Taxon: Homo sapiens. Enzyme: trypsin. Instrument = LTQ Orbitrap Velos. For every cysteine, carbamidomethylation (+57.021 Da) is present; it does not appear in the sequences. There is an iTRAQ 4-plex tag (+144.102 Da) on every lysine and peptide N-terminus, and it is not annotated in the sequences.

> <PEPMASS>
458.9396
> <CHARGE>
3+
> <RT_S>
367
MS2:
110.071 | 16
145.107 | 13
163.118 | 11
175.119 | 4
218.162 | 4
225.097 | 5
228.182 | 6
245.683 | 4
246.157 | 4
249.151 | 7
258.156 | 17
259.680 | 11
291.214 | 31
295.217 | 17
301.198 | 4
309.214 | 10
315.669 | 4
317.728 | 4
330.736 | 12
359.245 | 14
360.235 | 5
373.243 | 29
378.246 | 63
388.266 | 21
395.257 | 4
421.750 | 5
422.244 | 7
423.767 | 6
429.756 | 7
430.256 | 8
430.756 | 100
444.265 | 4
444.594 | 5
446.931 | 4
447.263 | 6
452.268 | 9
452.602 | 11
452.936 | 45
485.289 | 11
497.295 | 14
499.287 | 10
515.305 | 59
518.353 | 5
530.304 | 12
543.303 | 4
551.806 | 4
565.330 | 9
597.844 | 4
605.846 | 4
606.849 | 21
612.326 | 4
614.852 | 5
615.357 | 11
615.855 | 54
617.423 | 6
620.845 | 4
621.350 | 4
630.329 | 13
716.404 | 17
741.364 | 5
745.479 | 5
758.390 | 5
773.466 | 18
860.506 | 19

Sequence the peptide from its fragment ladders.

Precursor record: m/z 458.9396 | charge 3+ | neutral mass 1373.797 Da.

y ladder (C-terminus first), start = water + proton (19.018):
y1 291.214: +272.196 = K(+144.10)
y2 378.246: +87.032 = S
y3 515.305: +137.059 = H
y4 630.329: +115.024 = D
y5 758.390: +128.061 = Q
Delta (MH+ - last y): 616.41 = a gap (residues unknown)

b-ion series, N-terminus onward, starting at 1.007 (a proton):
b1 246.157: +245.150 = T with the terminal +144.10
b2 518.353: +272.196 = K(+144.10)
b3 617.423: +99.070 = V
b4 745.479: +128.056 = Q
b5 860.506: +115.027 = D
Last b ion to whole peptide (MH+, less water): 496.29 = a gap (residues unknown)

We match the spectrum to TKVQDHSK, calculated mass 1373.799 Da.

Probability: 0.99
Annotated peaks:
y1 291.214
y2 378.246
y3 515.305
y3++ 258.156
y4 630.329
y4++ 315.669
y5 758.390
y7++ 565.330
b1 246.157
b2 518.353
b2++ 259.680
b3 617.423
b3++ 309.214
b4 745.479
b4++ 373.243
b5 860.506
b5++ 430.756
b6++ 499.287
y2-H2O 360.235
y3-H2O 497.295
y3-H2O++ 249.151
y4-H2O 612.326
y5-NH3 741.364
b5-H2O++ 421.750
b5-NH3++ 422.244
a1 218.162
parent-H2O+++ 452.936
int HS 225.097
int KVQD 615.357
imm(H) 110.071
whole tag 145.107